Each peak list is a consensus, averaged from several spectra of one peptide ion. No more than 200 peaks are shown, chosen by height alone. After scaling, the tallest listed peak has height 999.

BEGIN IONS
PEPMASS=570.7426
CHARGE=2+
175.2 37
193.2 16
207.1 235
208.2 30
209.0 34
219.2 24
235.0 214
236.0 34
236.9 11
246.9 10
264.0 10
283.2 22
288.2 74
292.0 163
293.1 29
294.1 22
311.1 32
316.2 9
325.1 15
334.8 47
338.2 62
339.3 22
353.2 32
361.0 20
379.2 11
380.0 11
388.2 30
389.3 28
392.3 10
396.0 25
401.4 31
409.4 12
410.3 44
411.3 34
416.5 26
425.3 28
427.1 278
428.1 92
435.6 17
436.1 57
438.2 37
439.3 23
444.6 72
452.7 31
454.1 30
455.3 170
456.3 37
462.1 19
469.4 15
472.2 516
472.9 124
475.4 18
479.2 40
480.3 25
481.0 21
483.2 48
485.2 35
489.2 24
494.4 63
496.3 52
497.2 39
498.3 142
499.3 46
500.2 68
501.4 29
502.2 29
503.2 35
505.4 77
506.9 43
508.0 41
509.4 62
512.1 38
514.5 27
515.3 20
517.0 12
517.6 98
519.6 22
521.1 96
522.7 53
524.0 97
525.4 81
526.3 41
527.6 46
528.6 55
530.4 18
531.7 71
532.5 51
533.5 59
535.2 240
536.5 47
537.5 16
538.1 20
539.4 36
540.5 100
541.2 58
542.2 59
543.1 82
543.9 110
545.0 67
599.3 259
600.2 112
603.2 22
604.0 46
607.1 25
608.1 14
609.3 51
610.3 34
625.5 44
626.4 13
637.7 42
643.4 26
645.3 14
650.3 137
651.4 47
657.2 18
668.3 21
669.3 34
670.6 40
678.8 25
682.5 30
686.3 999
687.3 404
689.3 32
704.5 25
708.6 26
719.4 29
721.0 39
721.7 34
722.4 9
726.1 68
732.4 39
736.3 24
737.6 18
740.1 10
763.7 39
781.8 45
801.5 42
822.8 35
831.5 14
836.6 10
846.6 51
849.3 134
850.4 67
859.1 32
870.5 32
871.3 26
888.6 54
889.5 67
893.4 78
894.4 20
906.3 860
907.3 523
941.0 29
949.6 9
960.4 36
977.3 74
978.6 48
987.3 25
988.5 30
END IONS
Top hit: YAGYSTC(+57.02)YR 99%
Mods: carbamidomethylation on C7 | Chemical formula: C50H69N13O16S | Matched intensity: 44% | Protein match: Serine--tRNA ligase, cytoplasmic (SPAC29A4.15, O14018)
Explained peaks: y1 175.2, a2 207.1, b2 235.0, b3 292.0, y2 338.2, a4 427.1, b4 455.3, b4 isotope 456.3, y3 498.3, y3 isotope 499.3, b5 542.2, y4 599.3, y4 isotope 600.2, y5 686.3, y5 isotope 687.3, y6 849.3, y6 isotope 850.4, y7 906.3, y7 isotope 907.3

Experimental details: The sample was taken from Schizosaccharomyces pombe. Fragmented using CID. Fragment m/z values are accurate only to about 0.5.